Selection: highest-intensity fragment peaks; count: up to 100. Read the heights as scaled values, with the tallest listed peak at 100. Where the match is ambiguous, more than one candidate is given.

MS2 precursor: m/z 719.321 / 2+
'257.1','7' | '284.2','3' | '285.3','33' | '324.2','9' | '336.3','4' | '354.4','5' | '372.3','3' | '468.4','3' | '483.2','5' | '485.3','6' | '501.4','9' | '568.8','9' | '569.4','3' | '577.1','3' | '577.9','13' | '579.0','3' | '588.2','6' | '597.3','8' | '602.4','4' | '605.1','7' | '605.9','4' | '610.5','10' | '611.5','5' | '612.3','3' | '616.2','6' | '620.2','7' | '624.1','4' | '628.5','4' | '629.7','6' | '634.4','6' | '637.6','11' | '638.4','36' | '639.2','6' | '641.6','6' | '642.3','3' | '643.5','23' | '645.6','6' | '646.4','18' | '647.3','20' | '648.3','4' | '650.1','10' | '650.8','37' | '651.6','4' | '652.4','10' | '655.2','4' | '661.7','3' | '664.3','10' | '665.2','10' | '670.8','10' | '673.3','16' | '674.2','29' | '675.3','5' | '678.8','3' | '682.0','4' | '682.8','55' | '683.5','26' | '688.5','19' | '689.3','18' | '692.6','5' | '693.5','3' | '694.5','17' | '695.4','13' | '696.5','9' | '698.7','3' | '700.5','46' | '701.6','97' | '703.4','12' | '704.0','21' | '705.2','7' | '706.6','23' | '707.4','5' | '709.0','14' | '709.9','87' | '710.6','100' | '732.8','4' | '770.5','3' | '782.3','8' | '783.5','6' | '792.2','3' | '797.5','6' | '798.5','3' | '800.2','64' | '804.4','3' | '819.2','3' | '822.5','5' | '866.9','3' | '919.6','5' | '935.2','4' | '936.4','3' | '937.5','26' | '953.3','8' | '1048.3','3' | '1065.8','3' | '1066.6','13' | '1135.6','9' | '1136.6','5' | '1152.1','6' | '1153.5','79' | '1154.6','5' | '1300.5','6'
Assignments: {"257.1": "a2", "284.2": "y2", "285.3": "b2", "372.3": "b3", "483.2": "b4-H2O", "485.3": "y4", "501.4": "b4", "610.5": "a5", "616.2": "y5", "620.2": "b5-H2O", "638.4": "b5", "639.2": "b5 isotope", "643.5": "b11^2", "650.8": "y11^2", "703.4": "y6", "710.6": "parent-H2O^2", "800.2": "y7", "804.4": "b7-H2O", "822.5": "b7", "937.5": "y8", "1066.6": "y9", "1135.6": "y10-H2O", "1153.5": "y10", "1300.5": "y11"}
Assignment: HFSEHPSMSNMK(+6) (high, 99%)
Mods: a heavy SILAC label on K12; Molecular formula: C54[13C]6H90N18O19S2; Calculated monoisotopic mass: 1436.6272 Da; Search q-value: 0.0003; Species: Mus musculus; Order not shown by the fragments: S9-N10

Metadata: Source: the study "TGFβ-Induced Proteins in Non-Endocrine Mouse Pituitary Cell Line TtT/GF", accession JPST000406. In terms of species, the sample is from Mus musculus. The digestion used trypsin. Which instrument? LTQ Orbitrap. Fragment tolerance: 0.5 m/z.